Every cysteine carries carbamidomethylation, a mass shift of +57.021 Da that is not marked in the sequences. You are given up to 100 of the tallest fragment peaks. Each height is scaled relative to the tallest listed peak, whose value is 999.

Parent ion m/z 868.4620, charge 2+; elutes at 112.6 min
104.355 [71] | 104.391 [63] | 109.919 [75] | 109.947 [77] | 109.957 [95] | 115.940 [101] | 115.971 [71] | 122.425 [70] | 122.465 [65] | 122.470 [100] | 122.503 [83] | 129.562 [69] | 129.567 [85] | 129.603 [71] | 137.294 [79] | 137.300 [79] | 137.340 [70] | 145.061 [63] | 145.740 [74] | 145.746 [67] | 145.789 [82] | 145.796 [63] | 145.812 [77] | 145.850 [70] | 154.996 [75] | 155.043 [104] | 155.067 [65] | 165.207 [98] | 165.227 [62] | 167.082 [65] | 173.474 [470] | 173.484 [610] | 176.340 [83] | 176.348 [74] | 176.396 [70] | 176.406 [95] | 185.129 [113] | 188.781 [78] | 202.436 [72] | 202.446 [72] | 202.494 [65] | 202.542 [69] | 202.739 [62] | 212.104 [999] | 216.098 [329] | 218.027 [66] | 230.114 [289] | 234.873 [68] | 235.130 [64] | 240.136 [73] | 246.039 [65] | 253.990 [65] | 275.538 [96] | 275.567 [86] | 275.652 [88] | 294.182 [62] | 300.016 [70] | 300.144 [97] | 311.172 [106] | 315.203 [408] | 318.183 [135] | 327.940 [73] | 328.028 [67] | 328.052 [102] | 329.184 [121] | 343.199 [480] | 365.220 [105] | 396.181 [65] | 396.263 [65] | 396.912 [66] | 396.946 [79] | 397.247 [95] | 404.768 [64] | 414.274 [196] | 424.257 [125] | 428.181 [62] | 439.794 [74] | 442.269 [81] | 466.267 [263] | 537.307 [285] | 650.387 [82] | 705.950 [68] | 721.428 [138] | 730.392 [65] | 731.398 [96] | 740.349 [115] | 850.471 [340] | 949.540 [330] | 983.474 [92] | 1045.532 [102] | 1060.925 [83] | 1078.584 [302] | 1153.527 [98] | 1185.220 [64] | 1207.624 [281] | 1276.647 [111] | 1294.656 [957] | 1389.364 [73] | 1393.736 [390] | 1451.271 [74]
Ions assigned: 185.13 int AI, 212.10 b3-H2O, 230.11 b3, 294.18 y2, 315.20 a4, 343.20 b4, 365.22 y3, 414.27 a5, 424.26 b5-H2O, 442.27 b5, 466.27 y4, 537.31 y5, 650.39 y6, 721.43 y7, 850.47 y8, 949.54 y9, 1078.58 y10, 1207.62 y11, 1276.65 y12-H2O, 1294.66 y12, 1393.74 y13
Potential peptides:
* GTAIVSEEVEALATAFK, 99%
Theoretical neutral mass: 1734.9040 Da; Precursor error: +3.1 ppm; Intensity explained: 46%; Bond coverage: 13 of 16; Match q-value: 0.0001; Organism: Nitratidesulfovibrio vulgaris; Neutral mass: 1734.909 Da

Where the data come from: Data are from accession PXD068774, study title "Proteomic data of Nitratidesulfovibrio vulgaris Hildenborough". Sample origin: Nitratidesulfovibrio vulgaris str. Hildenborough. Conditions of this sample: strain: Hildenborough DSM 644; material: whole cell pellet; treatment: no sulfamethoxazole; dose: 0 µM; medium: hydrogen, acetate, sulfate; time: day 31, late stationary phase; extract: tryptic digest of crude extract. Protein cleavage by trypsin. The measurements used Orbitrap Fusion as the mass spectrometer and HCD for fragmentation.